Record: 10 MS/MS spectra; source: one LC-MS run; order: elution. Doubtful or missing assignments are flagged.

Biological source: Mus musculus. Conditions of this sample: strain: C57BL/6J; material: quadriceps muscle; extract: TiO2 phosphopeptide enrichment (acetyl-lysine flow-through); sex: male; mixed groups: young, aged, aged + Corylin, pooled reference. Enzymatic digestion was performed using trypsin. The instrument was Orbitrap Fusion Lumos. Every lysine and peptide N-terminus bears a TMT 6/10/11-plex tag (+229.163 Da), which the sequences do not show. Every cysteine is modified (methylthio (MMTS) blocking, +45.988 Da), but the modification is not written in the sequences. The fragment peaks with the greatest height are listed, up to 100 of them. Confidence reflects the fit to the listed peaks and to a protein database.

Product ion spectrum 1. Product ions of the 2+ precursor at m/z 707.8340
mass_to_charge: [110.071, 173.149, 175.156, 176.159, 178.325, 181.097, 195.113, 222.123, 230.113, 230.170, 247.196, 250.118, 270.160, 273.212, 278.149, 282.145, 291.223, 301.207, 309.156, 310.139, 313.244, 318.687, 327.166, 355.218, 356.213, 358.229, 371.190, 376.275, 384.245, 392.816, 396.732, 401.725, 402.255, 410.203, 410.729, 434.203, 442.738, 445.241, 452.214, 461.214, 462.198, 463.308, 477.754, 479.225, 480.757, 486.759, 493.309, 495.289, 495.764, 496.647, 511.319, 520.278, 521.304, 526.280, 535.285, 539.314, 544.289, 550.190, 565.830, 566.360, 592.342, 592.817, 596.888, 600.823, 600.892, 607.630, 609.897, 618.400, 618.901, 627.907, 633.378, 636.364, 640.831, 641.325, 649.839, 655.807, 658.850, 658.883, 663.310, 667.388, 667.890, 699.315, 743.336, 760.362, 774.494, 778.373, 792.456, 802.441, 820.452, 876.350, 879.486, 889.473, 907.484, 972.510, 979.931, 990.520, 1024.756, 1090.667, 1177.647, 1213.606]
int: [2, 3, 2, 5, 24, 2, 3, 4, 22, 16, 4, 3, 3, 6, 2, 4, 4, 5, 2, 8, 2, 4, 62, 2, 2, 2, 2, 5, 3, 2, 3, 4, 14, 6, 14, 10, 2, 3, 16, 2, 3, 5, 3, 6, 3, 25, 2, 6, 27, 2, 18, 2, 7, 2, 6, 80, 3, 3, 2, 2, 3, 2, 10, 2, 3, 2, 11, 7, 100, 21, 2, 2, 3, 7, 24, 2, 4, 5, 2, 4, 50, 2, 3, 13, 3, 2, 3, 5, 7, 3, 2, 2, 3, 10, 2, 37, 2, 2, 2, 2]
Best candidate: ATHPPSST[Phospho]PPN
Chance of being right: 95%
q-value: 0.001
Source protein: Voltage-dependent L-type calcium channel subunit beta-1 (Cacnb1, Q8R3Z5)
Peptide ends: one end was not made by the enzyme
Order taken from the database: P5-S6, P10-N11
Fragment assignments:
539.31,b3
327.17,y3
990.52,b8-H3PO4
495.76,b8-H3PO4^2+
230.11,y2
511.32,a3
230.17,tag ion
410.73,b6^2+
402.26,b2
310.14,y3-NH3
521.30,b3-H2O
820.45,b6
410.20,y4-H3PO4
273.21,a1
802.44,b6-H2O
301.21,b1
401.73,b6-H2O^2+
282.15,int(PPS)
658.85,precursor-H3PO4^2+
550.19,int(PPSST[Phospho])
876.35,y8
792.46,a6
195.11,int(PP)
544.29,b9-H3PO4^2+
907.48,b7
384.25,b2-H2O
445.24,b7-H2O^2+
889.47,b7-H2O
309.16,y3-H2O
592.82,b10-H3PO4^2+
699.32,precursor-NH3^2+
636.36,b4
778.37,y8-H3PO4
110.07,imm(H)
879.49,a7

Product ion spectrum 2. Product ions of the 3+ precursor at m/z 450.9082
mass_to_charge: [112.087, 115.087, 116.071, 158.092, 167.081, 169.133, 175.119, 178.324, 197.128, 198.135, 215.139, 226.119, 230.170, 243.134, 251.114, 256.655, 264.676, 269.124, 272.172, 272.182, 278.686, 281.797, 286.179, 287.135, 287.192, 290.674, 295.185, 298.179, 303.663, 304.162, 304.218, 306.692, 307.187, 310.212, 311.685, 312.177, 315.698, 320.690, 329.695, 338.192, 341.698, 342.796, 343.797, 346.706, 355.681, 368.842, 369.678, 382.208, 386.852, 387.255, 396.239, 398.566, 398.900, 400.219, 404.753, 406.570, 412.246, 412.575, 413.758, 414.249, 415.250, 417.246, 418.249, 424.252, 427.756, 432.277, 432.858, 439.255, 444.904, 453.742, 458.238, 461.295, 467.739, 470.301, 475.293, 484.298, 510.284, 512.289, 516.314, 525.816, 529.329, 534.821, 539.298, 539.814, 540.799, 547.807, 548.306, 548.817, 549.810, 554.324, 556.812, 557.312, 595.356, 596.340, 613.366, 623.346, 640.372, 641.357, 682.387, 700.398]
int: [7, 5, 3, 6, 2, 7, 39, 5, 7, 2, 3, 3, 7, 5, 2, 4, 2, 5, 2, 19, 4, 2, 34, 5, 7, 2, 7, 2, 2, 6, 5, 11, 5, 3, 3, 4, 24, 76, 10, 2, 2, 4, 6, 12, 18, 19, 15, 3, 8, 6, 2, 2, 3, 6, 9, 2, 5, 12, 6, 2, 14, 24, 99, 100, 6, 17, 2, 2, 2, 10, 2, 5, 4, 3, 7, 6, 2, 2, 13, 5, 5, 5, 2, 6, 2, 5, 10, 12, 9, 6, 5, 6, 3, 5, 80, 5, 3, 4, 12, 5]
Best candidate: GQRS[Phospho]PVLER
Chance of being right: 99%
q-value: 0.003
Source protein: Synaptopodin (Synpo, Q8CC35)
Peptide ends: one end was not made by the enzyme
Order taken from the database: none
Fragment assignments:
418.25,precursor-H3PO4^3+
613.37,y5
320.69,b4-H3PO4^2+
175.12,y1
286.18,b3^2+
417.25,y3
369.68,b4^2+
415.25,b2
516.31,y4
682.39,y6-H3PO4
169.13,int(PV-CO)
287.19,b1
197.13,int(PV)
112.09,imm(R-NH3)
475.29,b7-H3PO4^2+
230.17,tag ion
539.81,b8-H3PO4^2+
400.22,y3-NH3
387.26,a2
554.32,b3-NH3
304.16,y2
158.09,y1-NH3
596.34,y5-NH3
287.14,y2-NH3
307.19,y5^2+
243.13,int(LE)
467.74,b6^2+
310.21,int(PVL)
640.37,b4-H3PO4
595.36,y5-H2O
215.14,int(LE-CO)
444.90,precursor-H2O^3+
439.26,int(PVLE)
341.70,y6-H3PO4^2+
298.18,y5-H2O^2+

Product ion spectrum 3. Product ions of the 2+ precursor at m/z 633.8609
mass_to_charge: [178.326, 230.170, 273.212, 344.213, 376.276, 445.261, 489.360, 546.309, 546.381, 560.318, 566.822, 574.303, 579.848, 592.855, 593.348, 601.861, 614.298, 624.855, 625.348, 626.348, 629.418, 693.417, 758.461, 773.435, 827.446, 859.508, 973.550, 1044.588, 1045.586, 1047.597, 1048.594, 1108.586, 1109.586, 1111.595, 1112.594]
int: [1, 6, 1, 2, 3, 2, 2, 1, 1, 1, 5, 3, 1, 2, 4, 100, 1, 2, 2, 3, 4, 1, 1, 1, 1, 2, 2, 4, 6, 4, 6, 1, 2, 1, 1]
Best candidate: NTQ[Deamidated]GM[Oxidation]LK
Chance of being right: 80%
Fragment assignments:
601.86,precursor-CH4SO^2+
230.17,tag ion
629.42,y4-CH4SO
376.28,y1
574.30,b3
344.21,b1
859.51,y6-CH4SO
489.36,y2
625.35,precursor-NH3^2+
624.86,precursor-H2O^2+
445.26,b2
758.46,y5-CH4SO
827.45,b6-CH4SO
693.42,y4
614.30,b4-NH3
546.31,a3

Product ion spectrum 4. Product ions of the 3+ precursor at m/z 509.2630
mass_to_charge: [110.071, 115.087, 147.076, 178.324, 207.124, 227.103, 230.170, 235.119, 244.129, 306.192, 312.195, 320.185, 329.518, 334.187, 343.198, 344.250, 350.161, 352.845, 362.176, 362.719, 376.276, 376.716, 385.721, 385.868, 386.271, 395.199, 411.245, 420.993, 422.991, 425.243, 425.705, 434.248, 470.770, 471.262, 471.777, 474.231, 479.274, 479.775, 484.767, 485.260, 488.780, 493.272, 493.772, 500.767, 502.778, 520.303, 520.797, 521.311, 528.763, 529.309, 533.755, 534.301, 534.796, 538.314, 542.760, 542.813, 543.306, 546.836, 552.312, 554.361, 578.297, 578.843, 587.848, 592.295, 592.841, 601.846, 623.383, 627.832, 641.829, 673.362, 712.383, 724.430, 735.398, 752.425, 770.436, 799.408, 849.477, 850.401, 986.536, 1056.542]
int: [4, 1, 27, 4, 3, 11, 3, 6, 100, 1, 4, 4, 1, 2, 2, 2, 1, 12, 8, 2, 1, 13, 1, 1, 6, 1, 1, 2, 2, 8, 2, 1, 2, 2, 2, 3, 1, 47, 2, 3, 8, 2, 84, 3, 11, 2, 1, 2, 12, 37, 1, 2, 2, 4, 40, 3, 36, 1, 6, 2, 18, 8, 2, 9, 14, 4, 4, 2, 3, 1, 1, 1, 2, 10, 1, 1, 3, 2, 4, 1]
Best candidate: RPAS[Phospho]EPHVVPQ
Chance of being right: 99%
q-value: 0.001
Source protein: Titin (Ttn, A2ASS6)
Peptide ends: one end was not made by the enzyme
Order taken from the database: P2-A3, S4-E5
Fragment assignments:
244.13,y2
493.77,b7-H3PO4^2+
542.76,b7^2+
543.31,b8-H3PO4^2+
147.08,y1
592.84,b9-H3PO4^2+
376.72,b5-H3PO4^2+
227.10,y2-NH3
752.43,b5-H3PO4
592.30,b8^2+
425.24,y4-NH3
386.27,b1
235.12,int(PH)
110.07,imm(H)
623.38,b4-H3PO4
312.20,b4-H3PO4^2+
986.54,b7-H3PO4
641.83,b9^2+
230.17,tag ion
207.12,int(PH-CO)
849.48,b6-H3PO4
474.23,b6^2+
850.40,b5
343.20,y3
334.19,int(PHV)
425.71,b5^2+
554.36,b3
533.76,b7-H2O^2+

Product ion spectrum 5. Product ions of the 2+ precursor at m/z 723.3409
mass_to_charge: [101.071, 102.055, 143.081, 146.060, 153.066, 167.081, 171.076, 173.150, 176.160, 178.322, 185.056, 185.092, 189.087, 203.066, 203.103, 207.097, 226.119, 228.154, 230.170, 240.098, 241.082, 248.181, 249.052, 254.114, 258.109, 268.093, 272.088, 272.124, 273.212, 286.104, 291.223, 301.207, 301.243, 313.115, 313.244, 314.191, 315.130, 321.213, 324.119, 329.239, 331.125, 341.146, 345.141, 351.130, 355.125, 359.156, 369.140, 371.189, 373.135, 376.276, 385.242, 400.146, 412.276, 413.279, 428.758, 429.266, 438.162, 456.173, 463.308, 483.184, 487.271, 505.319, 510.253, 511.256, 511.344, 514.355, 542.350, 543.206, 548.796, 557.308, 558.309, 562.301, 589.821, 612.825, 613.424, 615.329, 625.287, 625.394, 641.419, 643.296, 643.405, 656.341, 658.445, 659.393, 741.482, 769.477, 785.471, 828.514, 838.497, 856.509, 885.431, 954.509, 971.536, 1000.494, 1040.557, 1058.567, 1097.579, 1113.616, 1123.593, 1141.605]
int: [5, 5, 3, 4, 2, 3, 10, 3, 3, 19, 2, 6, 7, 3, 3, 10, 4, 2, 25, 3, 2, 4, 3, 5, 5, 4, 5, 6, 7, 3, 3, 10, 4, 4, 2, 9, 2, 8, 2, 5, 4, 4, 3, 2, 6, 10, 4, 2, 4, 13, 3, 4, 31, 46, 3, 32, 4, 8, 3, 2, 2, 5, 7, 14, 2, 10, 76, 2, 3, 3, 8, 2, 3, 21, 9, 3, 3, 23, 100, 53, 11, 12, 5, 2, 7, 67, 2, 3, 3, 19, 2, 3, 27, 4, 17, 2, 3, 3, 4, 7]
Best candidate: AQLVQSDST[Phospho]TS
Chance of being right: 40%
Alternatives: AQLVQSDSTT[Phospho]S (35%); AQLVQSDS[Phospho]TTS (20%)
The peaks do not settle the modification site.
Source protein: Isoform 3 of Titin (Ttn, A2ASS6-3)
Fragment assignments, assuming the first:
641.42,b4
542.35,b3
769.48,b5
429.27,b2
971.54,b7
230.17,tag ion
856.51,b6
1040.56,b8-H2O
514.36,a3
207.10,y2
301.21,b1
613.42,a4
189.09,y2-H2O
1141.61,b9-H3PO4
273.21,a1
741.48,a5
101.07,imm(Q)
331.13,int(QSD)
313.12,int(QSD-H2O)
954.51,b7-NH3
828.51,a6
203.07,int(SD)
838.50,b6-H2O
185.06,int(SD-H2O)
1058.57,b8

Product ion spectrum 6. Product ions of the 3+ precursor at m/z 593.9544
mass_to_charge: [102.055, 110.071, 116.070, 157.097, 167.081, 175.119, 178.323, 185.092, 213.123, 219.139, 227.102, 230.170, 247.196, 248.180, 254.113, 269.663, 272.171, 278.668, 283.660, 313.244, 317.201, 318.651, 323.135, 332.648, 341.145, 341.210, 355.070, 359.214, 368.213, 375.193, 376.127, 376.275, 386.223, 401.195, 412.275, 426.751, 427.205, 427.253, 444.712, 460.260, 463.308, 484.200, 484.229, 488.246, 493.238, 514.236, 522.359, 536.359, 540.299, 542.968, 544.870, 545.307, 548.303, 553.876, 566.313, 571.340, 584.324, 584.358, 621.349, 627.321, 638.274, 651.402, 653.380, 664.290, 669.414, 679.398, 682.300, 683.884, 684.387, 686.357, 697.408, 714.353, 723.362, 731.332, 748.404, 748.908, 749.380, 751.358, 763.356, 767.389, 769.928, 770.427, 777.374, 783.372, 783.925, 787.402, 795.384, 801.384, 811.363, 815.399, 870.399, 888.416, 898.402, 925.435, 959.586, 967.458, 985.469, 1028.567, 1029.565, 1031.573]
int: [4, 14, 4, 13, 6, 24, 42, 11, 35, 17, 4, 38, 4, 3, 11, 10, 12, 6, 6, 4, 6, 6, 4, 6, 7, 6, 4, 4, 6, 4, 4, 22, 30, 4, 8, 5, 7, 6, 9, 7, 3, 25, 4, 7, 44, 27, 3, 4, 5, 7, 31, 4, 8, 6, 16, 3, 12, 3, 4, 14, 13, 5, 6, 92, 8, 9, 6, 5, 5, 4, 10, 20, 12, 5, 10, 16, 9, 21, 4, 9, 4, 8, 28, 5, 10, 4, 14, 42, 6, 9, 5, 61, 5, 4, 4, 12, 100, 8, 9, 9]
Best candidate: SS[Phospho]PTLPSSSLSHDR
Chance of being right: 98%
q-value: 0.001
Source protein: LIM domain only 7 (Lmo7, A0AAQ4VMW3)
Peptide ends: one end was not made by the enzyme
Order taken from the database: P3-T4, H12-D13
Fragment assignments:
985.47,y9
664.29,b4-H2O
888.42,y8
493.24,y9^2+
801.38,y7
230.17,tag ion
386.22,b2-H3PO4
777.37,b5-H2O
514.24,y4
484.20,b2
175.12,y1
714.35,y6
110.07,imm(H)
627.32,y5
795.38,b5
157.10,int(PS-CO)
967.46,y9-H2O
584.32,b4-H3PO4
185.09,int(PS)
697.41,b5-H3PO4
444.71,y8^2+
767.39,a5
427.21,y3
682.30,b4
167.08,int(PS-H2O)
317.20,b1
870.40,y8-H2O
783.37,y7-H2O
401.20,y7^2+
484.23,y9-H2O^2+

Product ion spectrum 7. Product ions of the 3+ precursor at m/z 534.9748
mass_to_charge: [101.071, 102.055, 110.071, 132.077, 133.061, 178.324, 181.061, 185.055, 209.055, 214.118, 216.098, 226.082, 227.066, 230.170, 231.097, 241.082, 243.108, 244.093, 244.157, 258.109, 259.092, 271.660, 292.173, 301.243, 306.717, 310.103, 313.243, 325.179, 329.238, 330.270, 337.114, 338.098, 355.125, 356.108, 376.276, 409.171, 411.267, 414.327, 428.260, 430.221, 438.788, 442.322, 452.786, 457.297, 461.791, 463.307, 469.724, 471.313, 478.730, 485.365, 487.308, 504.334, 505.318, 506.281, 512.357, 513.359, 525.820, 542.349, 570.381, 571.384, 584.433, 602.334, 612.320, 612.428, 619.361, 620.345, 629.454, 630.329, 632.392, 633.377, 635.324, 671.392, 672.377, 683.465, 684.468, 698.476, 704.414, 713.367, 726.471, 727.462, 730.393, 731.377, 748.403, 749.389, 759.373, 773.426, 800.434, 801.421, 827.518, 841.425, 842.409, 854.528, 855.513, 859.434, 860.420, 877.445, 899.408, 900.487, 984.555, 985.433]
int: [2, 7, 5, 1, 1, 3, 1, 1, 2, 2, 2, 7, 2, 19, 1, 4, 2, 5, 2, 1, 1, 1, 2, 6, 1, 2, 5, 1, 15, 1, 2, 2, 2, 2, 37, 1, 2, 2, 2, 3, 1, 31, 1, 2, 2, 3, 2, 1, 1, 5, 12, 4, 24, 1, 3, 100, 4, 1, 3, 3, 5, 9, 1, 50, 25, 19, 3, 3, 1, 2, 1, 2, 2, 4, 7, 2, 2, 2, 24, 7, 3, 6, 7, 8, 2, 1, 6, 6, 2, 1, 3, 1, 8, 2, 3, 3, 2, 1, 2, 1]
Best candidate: VLAVNQ[Deamidated]ENEK
Chance of being right: 98%
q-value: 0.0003
Source protein: Alpha-actinin-3 (Actn3, O88990)
Order taken from the database: none
Fragment assignments:
513.36,b3
612.43,b4
376.28,y1
442.32,b2
619.36,y3
726.47,b5
505.32,y2
230.17,tag ion
329.24,b1
487.31,y2-H2O
602.33,y3-NH3
855.51,b6
102.06,imm(E)
748.40,y4
731.38,y4-NH3
301.24,a1
584.43,a4
485.37,a3
244.09,int(NQ[Deamidated])
241.08,int(Q[Deamidated]E-H2O)
860.42,y5-NH3
730.39,y4-H2O
877.45,y5
430.22,y5-H2O^2+
698.48,a5
859.43,y5-H2O
984.56,b7
216.10,int(NQ[Deamidated]-CO)
244.16,y2-H2O^2+
827.52,a6
414.33,a2
214.12,int(VN)
231.10,int(Q[Deamidated]E-CO)
259.09,int(Q[Deamidated]E)

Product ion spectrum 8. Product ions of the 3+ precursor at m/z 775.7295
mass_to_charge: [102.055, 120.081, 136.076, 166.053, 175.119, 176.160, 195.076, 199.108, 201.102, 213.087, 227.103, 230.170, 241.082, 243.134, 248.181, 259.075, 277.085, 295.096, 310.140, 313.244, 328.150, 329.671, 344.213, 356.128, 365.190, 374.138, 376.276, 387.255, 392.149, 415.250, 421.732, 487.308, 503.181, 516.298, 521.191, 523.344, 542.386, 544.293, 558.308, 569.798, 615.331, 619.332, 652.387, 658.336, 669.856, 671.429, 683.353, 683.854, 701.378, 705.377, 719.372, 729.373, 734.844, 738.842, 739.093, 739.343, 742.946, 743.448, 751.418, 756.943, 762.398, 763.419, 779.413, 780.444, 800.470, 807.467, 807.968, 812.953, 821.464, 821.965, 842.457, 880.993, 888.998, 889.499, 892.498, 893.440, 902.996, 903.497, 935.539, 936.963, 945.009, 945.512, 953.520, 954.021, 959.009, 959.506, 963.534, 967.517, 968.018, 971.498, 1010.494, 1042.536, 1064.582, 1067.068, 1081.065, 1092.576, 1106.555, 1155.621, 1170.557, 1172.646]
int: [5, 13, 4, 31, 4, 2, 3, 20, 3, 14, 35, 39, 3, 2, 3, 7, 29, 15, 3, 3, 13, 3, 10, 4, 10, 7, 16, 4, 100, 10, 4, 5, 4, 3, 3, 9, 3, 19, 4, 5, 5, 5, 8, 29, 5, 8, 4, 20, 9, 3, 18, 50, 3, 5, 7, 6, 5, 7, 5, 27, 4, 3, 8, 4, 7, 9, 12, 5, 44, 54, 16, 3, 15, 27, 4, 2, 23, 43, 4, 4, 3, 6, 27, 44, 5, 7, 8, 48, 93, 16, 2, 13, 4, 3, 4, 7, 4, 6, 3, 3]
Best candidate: NAENAIEALKEYEPEM[Oxidation]
Chance of being right: 99%
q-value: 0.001
Peptide ends: one end was not made by the enzyme
Order taken from the database: none
Fragment assignments:
392.15,y3
968.02,b13^2+ iso1
821.97,b11^2+ iso1
729.37,b5
967.52,b13^2+
821.46,b11^2+
903.50,b12^2+ iso1
230.17,tag ion
227.10,int(EP)
166.05,y1
658.34,b4
277.09,y2-H2O
756.94,b10^2+
903.00,b12^2+
199.11,int(EP-CO)
544.29,b3
842.46,b6
971.50,b7
295.10,y2
1042.54,b8
328.15,y3-CH4SO
415.25,b2
344.21,b1
701.38,a5
779.41,int(KEYE)
671.43,int(EALK)
374.14,y3-H2O
959.51,b13-NH3^2+ iso1
1155.62,b9
959.01,b13-NH3^2+
102.06,imm(E)
487.31,int(KE)
812.95,b11-NH3^2+
503.18,y4-H2O
387.26,a2
136.08,imm(Y)
1106.56,y7-CH4SO
516.30,a3
542.39,int(ALK)
1170.56,y7
521.19,y4
243.13,int(IE)

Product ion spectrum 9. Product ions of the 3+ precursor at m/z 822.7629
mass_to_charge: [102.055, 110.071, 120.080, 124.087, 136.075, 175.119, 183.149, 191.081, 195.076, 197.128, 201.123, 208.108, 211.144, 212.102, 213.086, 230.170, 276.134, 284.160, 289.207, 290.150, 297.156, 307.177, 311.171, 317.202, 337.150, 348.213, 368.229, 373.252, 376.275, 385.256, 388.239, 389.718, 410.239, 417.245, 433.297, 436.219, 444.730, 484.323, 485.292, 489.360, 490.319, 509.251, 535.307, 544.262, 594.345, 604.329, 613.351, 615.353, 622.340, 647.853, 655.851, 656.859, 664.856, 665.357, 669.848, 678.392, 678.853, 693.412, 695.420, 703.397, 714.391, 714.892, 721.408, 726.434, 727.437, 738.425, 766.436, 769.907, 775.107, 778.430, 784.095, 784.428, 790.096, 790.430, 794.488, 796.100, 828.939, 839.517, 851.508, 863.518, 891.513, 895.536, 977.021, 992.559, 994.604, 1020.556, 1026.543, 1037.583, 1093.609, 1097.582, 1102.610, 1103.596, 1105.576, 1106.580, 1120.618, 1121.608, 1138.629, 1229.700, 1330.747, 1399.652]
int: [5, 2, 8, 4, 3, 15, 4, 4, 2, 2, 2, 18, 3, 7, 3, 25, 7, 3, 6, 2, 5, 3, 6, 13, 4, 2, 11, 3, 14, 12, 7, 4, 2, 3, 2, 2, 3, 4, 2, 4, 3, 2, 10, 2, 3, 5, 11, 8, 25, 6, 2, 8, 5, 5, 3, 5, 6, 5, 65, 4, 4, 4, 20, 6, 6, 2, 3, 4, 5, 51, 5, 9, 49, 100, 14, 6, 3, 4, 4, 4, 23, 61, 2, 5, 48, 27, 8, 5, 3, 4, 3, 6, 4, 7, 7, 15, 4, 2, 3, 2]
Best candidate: SPAQILIS[Phospho]LESEERGELER selected as M+1
Chance of being right: 35%
Alternatives: SPAQILISLES[Phospho]EERGELER selected as M+1 (35%)
The peaks do not settle the modification site.
Fragment assignments, assuming the first:
230.17,tag ion
175.12,y1
317.20,b1
613.35,b4
727.44,b5 iso1
726.43,b5
289.21,a1
102.06,imm(E)
839.52,b6
417.25,y3
444.73,y7^2+
509.25,y8^2+
436.22,y7-NH3^2+
485.29,b3

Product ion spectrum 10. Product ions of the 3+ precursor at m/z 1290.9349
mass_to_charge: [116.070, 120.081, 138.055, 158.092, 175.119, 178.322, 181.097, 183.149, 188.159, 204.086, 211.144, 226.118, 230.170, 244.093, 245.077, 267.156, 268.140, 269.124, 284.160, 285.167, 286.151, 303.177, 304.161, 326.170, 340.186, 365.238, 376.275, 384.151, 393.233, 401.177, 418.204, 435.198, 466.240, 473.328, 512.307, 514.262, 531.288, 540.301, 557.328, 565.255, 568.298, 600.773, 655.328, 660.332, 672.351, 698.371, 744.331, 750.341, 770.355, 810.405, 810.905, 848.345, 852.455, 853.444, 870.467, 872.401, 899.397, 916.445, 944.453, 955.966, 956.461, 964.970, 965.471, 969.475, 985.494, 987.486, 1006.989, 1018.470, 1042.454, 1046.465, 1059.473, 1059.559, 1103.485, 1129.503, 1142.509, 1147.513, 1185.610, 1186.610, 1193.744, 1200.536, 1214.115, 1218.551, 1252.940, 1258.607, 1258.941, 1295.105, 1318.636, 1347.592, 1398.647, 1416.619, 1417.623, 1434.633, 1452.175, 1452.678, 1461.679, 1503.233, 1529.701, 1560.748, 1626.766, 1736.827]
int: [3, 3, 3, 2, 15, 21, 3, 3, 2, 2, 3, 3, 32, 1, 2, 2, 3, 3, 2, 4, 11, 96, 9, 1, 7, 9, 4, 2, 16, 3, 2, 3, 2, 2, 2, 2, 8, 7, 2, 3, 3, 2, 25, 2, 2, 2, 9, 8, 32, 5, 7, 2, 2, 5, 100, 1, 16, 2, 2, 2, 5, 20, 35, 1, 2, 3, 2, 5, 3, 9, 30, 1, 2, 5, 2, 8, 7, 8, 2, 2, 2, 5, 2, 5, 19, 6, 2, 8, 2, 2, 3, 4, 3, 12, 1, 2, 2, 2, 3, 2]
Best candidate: YFDDEFTAQ[Deamidated]S[Phospho]ITITPPDRYDSLDPLELDQR
Chance of being right: 85%
Source protein: RAC-beta serine/threonine-protein kinase (Akt2, Q60823)
Order taken from the database: S10-T14, P16-D17, R18-D20, S21-L22, P24-L25
Fragment assignments:
870.47,y7
303.18,y2
965.47,y16^2+ iso1
770.36,b4
230.17,tag ion
655.33,b3
964.97,y16^2+
393.23,b1
899.40,b5
175.12,y1
286.15,y2-NH3
1046.47,b6
365.24,a1
744.33,int(PPDRYD)
531.29,y4
1186.61,y10 iso1
1147.51,b7
1347.59,b9
1185.61,y10
340.19,int(PLE)
540.30,b2
810.91,y13^2+ iso1
853.44,y7-NH3
956.46,y16-NH3^2+
1129.50,b7-H2O
1018.47,a6
1218.55,b8
810.41,y13^2+
285.17,y2-H2O
1434.63,b22-H2O^2+
120.08,imm(F)
1452.18,b23-H3PO4^2+
211.14,int(PL)
401.18,y3-NH3
568.30,int(PLELD)
183.15,int(PL-CO)
435.20,int(DRY)
1417.62,b10-H3PO4 iso1
660.33,y5
512.31,a2
1006.99,y17-NH3^2+
852.46,y7-H2O
466.24,int(PPDR)
1416.62,b10-H3PO4
158.09,y1-NH3
916.45,y15^2+
1529.70,b11-H3PO4
1200.54,b8-H2O
955.97,y16-H2O^2+
985.49,y8
514.26,y4-NH3
418.20,y3
245.08,int(DE)
326.17,int(LDP)
244.09,int(DQ)